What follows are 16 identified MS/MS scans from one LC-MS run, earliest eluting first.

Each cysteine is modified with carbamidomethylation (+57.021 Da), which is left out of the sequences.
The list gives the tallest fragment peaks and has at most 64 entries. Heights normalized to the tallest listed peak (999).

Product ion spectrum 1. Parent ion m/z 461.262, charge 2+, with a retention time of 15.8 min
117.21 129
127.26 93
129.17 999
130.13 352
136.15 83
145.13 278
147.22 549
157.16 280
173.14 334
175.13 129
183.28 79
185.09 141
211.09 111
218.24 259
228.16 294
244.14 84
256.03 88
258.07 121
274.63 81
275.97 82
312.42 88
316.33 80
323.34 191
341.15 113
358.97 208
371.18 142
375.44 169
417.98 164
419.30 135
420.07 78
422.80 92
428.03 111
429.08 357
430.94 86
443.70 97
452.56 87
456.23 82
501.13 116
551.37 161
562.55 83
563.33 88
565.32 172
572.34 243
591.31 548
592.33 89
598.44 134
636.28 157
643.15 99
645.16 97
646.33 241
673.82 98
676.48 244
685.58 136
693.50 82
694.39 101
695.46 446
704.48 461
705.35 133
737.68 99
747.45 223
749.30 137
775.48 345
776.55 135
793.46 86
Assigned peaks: 147.22 y1, 218.24 y2, 551.37 y5, 371.18 b3, 591.31 b5, 704.48 b6, 775.48 b7, 129.17 a1, 228.16 a2, 747.45 y7-H2O or a7, 452.56 precursor-H2O++, 136.15 immonium Y, 592.33 b5 isotope, 705.35 b6 isotope, 776.55 b7 isotope
Hits:
1. RVDGYLAK	99%
Modifications: none
Protein match: TonB-dependent siderophore receptor (KEC54_02770, A0AAX3WJU7)

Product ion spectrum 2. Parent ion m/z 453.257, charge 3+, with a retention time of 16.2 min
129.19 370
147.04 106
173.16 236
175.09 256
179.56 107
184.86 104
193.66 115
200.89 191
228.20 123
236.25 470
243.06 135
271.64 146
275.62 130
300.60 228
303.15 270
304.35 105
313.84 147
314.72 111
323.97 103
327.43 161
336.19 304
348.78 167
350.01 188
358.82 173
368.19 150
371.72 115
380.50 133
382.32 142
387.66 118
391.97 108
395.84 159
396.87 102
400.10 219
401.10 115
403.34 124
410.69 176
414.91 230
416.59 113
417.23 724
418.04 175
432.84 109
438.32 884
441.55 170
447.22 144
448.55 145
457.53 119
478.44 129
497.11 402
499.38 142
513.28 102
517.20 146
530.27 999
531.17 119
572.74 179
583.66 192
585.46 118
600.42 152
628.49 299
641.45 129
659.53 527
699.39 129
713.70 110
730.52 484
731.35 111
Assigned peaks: 175.09 y1, 303.15 y2, 417.23 y3, 530.27 y4, 659.53 y5, 730.52 y6, 193.66 b3++, 499.38 b4, 699.39 b6, 414.91 b7++, 513.28 y4-NH3, 129.19 a1, 418.04 y3 isotope, 531.17 y4 isotope, 731.35 y6 isotope
Hits:
1. RKTLEAELNQR	99%
Modifications: none
Protein match: ATP synthase subunit b 2 (atpF2, A9VYW8)

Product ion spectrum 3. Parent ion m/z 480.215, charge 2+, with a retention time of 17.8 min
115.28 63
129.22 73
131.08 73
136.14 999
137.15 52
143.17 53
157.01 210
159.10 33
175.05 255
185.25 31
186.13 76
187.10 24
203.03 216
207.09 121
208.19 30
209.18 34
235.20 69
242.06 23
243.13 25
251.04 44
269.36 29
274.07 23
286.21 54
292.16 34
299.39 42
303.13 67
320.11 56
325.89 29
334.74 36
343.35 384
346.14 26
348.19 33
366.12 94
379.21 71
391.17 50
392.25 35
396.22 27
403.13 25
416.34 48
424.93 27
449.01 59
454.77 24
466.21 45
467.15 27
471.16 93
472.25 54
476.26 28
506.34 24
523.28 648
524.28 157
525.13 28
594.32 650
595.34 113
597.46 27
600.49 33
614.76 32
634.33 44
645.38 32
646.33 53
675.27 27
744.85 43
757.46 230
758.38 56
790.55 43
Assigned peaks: 303.13 y2, 466.21 y3, 523.28 y4, 594.32 y5, 757.46 y6, 203.03 b2, 366.12 b3, 157.01 y1-H2O, 348.19 b3-H2O, 476.26 b5-H2O, 175.05 a2 or y1, 471.16 precursor-H2O++, 136.14 immonium Y, 524.28 y4 isotope, 595.34 y5 isotope, 758.38 y6 isotope
Hits:
1. SDYAGYQR	99%
Modifications: none
Protein match: Trehalose-6-phosphate synthase (otsA, A0A1S1P7S5)

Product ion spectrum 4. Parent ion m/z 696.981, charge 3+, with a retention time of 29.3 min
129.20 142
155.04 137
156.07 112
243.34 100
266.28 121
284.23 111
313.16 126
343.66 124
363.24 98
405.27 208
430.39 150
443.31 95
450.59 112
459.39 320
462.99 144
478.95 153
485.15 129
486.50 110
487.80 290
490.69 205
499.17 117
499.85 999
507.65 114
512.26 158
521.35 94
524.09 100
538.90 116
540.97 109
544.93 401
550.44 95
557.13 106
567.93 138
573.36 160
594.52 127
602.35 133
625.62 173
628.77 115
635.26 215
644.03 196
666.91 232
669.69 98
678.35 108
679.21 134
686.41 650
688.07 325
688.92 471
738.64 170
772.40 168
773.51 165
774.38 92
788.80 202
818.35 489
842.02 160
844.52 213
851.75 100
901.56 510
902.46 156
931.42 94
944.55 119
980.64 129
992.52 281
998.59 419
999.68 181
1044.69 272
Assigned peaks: 686.41 y7, 773.51 y8, 844.52 y9, 901.56 y10, 998.59 y11, 499.85 y11++, 628.77 y14++, 129.20 b2, 405.27 b4, 992.52 b12, 487.80 b12-H2O++, 774.38 y8 isotope, 902.46 y10 isotope, 999.68 y11 isotope
Hits:
1. AGEM[Oxidation]GGGSGNTGVPGASPAAEGNK	90%
Modifications: oxidation on M4

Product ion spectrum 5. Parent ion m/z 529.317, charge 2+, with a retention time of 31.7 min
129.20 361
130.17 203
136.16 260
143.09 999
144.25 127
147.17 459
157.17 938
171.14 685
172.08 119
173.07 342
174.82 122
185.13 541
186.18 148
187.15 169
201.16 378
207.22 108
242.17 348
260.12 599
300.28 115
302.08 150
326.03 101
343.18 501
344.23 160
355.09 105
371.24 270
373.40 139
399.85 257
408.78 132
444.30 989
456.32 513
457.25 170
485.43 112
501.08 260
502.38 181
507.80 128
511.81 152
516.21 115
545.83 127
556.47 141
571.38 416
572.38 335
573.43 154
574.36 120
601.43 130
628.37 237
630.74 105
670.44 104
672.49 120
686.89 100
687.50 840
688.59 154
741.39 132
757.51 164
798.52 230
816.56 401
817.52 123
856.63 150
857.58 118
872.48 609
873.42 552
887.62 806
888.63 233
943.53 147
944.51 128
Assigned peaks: 147.17 y1, 260.12 y2, 502.38 y4, 687.50 y6, 816.56 y7, 408.78 y7++, 887.62 y8, 444.30 y8++, 501.08 y9++, 171.14 b2, 242.17 b3, 371.24 b4, 556.47 b6, 798.52 b8, 456.32 b9++, 129.20 y1-H2O, 670.44 y6-NH3, 143.09 a2, 688.59 y6 isotope, 817.52 y7 isotope, 888.63 y8 isotope
Hits:
1. GLAEGKIELK	99%
Modifications: none
Protein match: Proline--tRNA ligase (proS, A9W1L5)

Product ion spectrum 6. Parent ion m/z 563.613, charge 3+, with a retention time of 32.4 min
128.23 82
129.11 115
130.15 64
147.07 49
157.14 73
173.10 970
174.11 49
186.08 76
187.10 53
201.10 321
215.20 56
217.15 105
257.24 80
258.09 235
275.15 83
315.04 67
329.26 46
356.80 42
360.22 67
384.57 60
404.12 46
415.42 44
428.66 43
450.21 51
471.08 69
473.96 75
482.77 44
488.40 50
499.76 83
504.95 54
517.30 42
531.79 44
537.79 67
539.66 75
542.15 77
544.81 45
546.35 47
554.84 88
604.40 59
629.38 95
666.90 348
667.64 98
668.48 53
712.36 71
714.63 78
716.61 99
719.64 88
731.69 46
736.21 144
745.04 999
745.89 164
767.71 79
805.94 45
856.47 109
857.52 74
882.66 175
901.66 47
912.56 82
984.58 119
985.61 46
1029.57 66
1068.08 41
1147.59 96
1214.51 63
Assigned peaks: 147.07 y1, 275.15 y2, 404.12 y3, 604.40 y5, 719.64 y6, 360.22 y6++, 856.47 y7, 428.66 y7++, 984.58 y8, 1147.59 y9, 666.90 y11++, 716.61 y12++, 745.04 y13++, 201.10 b2, 258.09 b3, 542.15 b6, 129.11 y1-H2O, 257.24 y2-H2O, 629.38 y10-H2O++, 173.10 a2, 736.21 y13-H2O++ or y13-NH3++, 857.52 y7 isotope, 985.61 y8 isotope
Hits:
1. SIGVGQYQHDVTEQK	99%
Modifications: none

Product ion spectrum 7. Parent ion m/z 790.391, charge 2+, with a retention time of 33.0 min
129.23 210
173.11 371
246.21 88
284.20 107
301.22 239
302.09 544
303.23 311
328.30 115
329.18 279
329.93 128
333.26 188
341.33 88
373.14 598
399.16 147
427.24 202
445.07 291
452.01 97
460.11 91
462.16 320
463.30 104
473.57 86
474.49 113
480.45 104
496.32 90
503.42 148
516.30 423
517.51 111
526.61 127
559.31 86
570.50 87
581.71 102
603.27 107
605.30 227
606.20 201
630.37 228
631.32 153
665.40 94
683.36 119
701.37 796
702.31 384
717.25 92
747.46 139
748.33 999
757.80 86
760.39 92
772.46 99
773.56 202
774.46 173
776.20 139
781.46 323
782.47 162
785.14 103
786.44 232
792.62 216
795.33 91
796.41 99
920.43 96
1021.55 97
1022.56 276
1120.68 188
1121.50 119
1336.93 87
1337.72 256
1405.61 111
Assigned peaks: 503.42 y4, 795.33 y6, 1021.55 y8, 1120.68 y9, 460.11 b4, 559.31 b5, 1405.61 b12, 781.46 precursor-H2O++, 1121.50 y9 isotope
Hits:
1. SRSEVPEYEQLSR	90%
Modifications: none
Protein match: Trehalose-6-phosphate synthase (otsA, A0A1S1P7S5)

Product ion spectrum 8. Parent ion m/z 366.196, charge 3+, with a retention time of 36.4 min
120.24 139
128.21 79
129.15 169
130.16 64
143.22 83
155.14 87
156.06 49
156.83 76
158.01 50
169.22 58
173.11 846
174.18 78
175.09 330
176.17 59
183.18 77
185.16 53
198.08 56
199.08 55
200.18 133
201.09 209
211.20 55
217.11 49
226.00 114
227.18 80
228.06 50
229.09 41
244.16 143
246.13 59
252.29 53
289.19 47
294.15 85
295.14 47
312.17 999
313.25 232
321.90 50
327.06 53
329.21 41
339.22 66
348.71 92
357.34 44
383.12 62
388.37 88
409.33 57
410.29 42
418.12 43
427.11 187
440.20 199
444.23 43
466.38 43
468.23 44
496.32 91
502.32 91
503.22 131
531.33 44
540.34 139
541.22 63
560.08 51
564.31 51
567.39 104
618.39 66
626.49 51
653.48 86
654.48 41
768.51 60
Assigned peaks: 175.09 y1, 312.17 y2, 427.11 y3, 540.34 y4, 653.48 y5, 201.09 b2, 329.21 b3, 444.23 b4, 294.15 y2-H2O, 173.11 a2, 440.20 y7-NH3++ or y7-H2O++, 541.22 y4 isotope, 654.48 y5 isotope
Hits:
1. TVQDILDHR	99%
Modifications: none

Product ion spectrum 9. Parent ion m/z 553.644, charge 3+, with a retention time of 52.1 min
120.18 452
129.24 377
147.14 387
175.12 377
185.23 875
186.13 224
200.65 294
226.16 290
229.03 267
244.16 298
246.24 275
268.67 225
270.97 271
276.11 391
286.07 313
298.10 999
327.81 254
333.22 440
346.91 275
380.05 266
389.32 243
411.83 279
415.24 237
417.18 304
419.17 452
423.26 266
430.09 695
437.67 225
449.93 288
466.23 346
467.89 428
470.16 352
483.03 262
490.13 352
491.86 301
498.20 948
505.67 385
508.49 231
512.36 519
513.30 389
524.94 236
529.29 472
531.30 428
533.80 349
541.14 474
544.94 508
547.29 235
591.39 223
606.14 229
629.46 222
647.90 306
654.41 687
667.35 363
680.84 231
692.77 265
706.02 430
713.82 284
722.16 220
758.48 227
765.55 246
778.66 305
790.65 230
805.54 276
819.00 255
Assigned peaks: 175.12 y1, 333.22 y3, 470.16 y4, 541.14 y5, 654.41 y6, 327.81 y6++, 498.20 b4, 298.10 b5++, 346.91 b6++, 805.54 b7, 467.89 b8++, 244.16 y2-H2O
Hits:
1. MRPLPPLEALAHASR	99%
Modifications: none

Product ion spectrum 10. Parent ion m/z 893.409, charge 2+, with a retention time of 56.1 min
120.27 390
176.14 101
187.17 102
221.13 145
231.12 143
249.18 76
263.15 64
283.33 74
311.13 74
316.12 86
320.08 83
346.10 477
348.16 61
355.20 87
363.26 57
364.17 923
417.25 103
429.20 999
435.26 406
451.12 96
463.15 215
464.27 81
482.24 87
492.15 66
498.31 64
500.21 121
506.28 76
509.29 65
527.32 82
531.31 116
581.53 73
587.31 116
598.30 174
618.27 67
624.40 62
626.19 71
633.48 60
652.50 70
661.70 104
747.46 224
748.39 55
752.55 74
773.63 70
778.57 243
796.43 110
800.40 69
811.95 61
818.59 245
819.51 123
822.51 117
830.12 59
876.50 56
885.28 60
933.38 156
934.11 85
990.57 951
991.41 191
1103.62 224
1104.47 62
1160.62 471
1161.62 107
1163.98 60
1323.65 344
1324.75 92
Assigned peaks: 429.20 y4, 500.21 y5, 587.31 y6, 747.46 y7, 818.59 y8, 933.38 y9, 990.57 y10, 1103.62 y11, 1160.62 y12, 1323.65 y13, 249.18 b2, 364.17 b3, 463.15 b4, 626.19 b5, 796.43 b7, 482.24 y5-H2O, 800.40 y8-H2O, 231.12 b2-H2O, 346.10 b3-H2O, 778.57 b7-H2O, 221.13 a2, 435.26 a4, 598.30 a5, 464.27 b4 isotope, 748.39 y7 isotope, 819.51 y8 isotope, 991.41 y10 isotope, 1104.47 y11 isotope, 1161.62 y12 isotope, 1324.75 y13 isotope
Hits:
1. FTDVYGLGDACSAPNAK	99%
Modifications: only the fixed ones

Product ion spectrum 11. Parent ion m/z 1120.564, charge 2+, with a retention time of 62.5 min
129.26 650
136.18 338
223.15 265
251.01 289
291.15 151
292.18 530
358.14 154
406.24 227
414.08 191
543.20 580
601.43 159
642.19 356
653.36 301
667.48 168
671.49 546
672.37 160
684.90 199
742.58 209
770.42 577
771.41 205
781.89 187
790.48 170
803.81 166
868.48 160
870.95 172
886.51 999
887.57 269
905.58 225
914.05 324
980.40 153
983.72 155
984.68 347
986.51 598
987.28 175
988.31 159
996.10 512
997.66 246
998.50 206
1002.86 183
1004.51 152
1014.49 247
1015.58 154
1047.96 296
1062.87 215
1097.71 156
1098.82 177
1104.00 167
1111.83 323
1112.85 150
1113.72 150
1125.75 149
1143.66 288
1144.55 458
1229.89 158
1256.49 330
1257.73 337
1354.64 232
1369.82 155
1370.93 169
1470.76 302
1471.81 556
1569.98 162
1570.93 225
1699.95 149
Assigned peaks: 291.15 y3, 406.24 y4, 543.20 y5, 642.19 y6, 886.51 y8, 1014.49 y9, 1143.66 y10, 1256.49 y11, 1369.82 y12, 1470.76 y13, 1569.98 y14, 914.05 y16++, 251.01 b2, 414.08 b3, 671.49 b5, 770.42 b6, 984.68 b8, 1097.71 b9, 1354.64 b11, 129.26 y1-H2O, 868.48 y8-H2O, 653.36 b5-H2O, 223.15 a2, 1111.83 precursor-H2O++, 136.18 immonium Y, 672.37 b5 isotope, 771.41 b6 isotope, 887.57 y8 isotope, 1015.58 y9 isotope
Hits:
1. SYYKEVTLLEQPFVHDGSK	99%
Modifications: none
Protein match: Elongation factor Ts (tsf, A9W4G4)

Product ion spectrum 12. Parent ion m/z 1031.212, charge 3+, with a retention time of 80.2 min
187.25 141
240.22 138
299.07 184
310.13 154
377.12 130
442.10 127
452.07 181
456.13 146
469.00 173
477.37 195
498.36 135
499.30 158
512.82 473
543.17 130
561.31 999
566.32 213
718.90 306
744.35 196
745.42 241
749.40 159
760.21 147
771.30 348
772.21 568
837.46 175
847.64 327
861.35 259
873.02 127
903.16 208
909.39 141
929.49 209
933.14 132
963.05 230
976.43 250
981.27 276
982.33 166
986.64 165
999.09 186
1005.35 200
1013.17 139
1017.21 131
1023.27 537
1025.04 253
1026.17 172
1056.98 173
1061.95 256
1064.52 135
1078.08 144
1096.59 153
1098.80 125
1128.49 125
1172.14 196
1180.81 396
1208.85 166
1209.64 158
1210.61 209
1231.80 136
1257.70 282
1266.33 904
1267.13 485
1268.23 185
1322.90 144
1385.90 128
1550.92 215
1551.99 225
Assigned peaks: 561.31 y5, 771.30 y15++, 999.09 y19++, 512.82 b10++, 718.90 b14++, 1550.92 b15, 1266.33 b25++, 1023.27 b20-H2O++, 1208.85 b12 or b24++, 1551.99 b15 isotope
Hits:
1. RGISLPESALALLNDPANETPKAGDPAFAR	90%
Modifications: none

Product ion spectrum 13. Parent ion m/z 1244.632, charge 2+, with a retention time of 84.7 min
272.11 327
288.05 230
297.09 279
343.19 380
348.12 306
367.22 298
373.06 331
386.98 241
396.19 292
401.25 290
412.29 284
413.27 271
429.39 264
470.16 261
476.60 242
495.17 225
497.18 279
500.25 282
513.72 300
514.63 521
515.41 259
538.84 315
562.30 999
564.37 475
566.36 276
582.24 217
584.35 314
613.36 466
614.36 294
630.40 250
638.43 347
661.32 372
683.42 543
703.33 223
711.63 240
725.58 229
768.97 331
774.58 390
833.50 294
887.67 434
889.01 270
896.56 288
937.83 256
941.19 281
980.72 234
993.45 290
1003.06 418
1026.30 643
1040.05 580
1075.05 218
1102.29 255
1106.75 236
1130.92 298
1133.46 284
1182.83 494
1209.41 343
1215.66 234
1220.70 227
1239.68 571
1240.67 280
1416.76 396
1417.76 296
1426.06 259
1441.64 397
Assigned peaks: 562.30 y4, 661.32 y5, 774.58 y6, 887.67 y7, 1182.83 y10, 1239.68 y11, 1441.64 y13, 1209.41 y23++, 343.19 b4, 396.19 b5-H2O, 497.18 b6-H2O, 584.35 b7-H2O, 683.42 b8-H2O, 833.50 a9, 1240.67 y11 isotope
Hits:
1. AGLTATSVCSVSDGPPTLLVCLNR	90%
Modifications: only the fixed ones
Protein match: FMN reductase (NADH) RutF 2 (rutF2, A9W6X8)

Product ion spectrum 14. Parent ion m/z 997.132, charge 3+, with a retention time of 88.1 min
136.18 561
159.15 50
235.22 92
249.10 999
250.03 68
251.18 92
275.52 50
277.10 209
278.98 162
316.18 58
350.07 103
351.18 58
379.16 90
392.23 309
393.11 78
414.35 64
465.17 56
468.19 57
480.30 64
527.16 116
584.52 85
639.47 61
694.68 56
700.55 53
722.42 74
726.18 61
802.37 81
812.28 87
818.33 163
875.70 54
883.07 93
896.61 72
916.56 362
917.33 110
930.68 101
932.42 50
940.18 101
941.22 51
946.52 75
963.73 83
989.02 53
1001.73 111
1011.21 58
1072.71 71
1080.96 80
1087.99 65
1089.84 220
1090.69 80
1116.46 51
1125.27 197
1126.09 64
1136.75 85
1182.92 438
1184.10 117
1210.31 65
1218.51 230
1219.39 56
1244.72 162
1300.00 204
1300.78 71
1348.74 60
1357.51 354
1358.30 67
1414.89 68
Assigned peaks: 700.55 y6, 930.68 y8, 1001.73 y9, 1244.72 y11, 818.33 y14++, 875.70 y15++, 940.18 y16++, 1089.84 y18++, 1125.27 y19++, 1182.92 y20++, 1218.51 y21++, 1300.00 y22++, 1357.51 y23++, 277.10 b2, 392.23 b3, 812.28 b7, 1136.75 b19-H2O++, 249.10 a2, 136.18 immonium Y, 159.15 immonium W, 393.11 b3 isotope
Hits:
1. YIDYADAWIEDQDFKDAETGQLLNR	99%
Modifications: none
Protein match: PrkA family serine protein kinase (BK022_07615, A0A1S1P685)

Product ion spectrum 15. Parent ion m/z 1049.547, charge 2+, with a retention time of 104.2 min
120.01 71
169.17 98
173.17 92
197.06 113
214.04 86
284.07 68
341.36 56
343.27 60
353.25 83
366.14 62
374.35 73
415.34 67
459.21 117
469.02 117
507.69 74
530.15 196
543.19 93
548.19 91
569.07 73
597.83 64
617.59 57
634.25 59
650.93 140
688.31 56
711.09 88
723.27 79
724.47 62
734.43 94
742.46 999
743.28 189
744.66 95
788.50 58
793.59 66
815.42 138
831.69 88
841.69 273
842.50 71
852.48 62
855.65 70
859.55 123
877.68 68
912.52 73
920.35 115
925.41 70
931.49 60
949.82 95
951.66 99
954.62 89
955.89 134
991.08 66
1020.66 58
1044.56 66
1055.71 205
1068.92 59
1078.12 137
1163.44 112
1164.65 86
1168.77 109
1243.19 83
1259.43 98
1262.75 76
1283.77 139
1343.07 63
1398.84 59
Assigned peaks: 374.35 y3, 742.46 y7, 841.69 y8, 954.62 y9, 1055.71 y10, 1168.77 y11, 1283.77 y12, 284.07 b3, 815.42 b8, 169.17 b2-H2O, 912.52 b9-H2O, 120.01 immonium F, 743.28 y7 isotope, 842.50 y8 isotope
Hits:
1. DAPVFDGLDLTLVPAAEAQR	90%
Modifications: none

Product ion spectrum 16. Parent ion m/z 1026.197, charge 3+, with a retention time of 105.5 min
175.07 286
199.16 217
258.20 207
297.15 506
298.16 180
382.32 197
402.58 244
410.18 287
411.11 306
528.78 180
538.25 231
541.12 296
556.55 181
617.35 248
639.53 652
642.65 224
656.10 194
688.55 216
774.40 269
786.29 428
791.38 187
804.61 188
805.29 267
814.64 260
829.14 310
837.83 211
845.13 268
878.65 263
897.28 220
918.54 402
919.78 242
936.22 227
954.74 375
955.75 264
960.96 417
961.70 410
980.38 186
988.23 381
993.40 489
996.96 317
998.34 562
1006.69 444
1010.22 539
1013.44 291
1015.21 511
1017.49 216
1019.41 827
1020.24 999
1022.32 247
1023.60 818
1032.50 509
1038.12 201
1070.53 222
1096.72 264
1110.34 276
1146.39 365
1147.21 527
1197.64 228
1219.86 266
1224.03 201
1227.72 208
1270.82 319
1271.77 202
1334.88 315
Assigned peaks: 175.07 y1, 656.10 y11++, 805.29 y14++, 960.96 y17++, 996.96 y18++, 1032.50 y19++, 688.55 y19+++, 1146.39 y21++, 1219.86 y22++, 297.15 b3, 410.18 b4, 538.25 b5, 639.53 b6, 786.29 b7, 1019.41 b19++, 382.32 a4
Hits:
1. [Gln->pyro-Glu]-QANLQTFDLAAPLTVVTDRPPPEPFAER	90%
Modifications: cyclisation to pyroglutamate on the N-terminus
Protein match: DeoR/GlpR transcriptional regulator (KEC54_07825, A0A1P8QIQ2)

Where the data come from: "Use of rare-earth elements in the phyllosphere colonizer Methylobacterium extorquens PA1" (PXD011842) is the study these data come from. Sample source (organism): Methylorubrum extorquens PA1. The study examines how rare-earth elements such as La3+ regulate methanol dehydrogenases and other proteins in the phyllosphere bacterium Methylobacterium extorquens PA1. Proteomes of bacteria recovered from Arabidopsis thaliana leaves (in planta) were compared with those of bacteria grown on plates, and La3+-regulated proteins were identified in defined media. Sample conditions: strain: PA1; material: bacterial cells. Protease for the digest: trypsin. The instrument in this experiment was Orbitrap Fusion; ions were fragmented by HCD. MS2 resolution: low (0.5 m/z tolerance).